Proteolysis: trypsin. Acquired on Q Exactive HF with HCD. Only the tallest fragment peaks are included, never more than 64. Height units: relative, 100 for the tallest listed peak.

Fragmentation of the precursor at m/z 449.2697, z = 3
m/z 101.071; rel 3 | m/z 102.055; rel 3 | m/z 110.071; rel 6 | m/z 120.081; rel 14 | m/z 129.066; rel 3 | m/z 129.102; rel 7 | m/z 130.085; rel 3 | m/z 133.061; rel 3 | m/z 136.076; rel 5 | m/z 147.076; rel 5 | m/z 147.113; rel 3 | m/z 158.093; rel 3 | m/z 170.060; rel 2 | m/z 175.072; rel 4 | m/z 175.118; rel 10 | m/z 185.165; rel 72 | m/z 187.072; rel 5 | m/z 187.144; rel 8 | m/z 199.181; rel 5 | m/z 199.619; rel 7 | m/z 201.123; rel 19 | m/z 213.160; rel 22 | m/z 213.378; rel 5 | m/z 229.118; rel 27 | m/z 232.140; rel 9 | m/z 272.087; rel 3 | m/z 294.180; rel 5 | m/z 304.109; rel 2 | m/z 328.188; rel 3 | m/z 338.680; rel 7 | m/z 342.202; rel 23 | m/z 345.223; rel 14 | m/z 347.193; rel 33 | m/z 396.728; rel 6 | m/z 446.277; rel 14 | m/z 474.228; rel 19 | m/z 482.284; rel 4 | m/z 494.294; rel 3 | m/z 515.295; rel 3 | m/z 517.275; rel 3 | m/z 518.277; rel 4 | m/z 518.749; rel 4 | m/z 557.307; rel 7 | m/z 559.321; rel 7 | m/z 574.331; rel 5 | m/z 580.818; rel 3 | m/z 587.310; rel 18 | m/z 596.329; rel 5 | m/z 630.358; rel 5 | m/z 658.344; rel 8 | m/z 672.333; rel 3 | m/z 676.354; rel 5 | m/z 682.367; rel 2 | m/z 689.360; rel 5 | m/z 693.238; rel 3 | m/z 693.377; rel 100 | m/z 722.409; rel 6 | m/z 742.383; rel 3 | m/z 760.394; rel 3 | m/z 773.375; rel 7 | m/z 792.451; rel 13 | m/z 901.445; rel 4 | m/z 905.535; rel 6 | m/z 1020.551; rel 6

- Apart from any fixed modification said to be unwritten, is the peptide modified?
  No reportable modification.

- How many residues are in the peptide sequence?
  The peptide has 12 residues.

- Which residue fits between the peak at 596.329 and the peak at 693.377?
  Here the gap is 97.048, a match for proline (P) with its residue mass of 97.053.

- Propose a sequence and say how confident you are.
  VIIDIVPNHVAR
Match confidence: 99%
Other candidates: n/a

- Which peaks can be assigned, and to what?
  110.071 (immonium H), 158.093 (y1-NH3), 175.118 (y1), 185.165 (a2), 201.123 (int. ID-CO), 213.160 (b2), 229.118 (int. ID), 328.188 (int. DIV), 338.680 (y6-NH3++), 342.202 (int. IID), 345.223 (y3), 347.193 (y6++), 396.728 (y7++), 482.284 (y4), 596.329 (y5), 676.354 (y6-NH3), 693.377 (y6), 792.451 (y7), 905.535 (y8), 1020.551 (y9)
Likely interfering peptide: RWMIADQTLGR (3+, m/z 449.57): 232.140 (y2), 474.228 (b3), 574.331 (y5), 587.310 (b4), 689.360 (y6), 760.394 (y7), 773.375 (b6)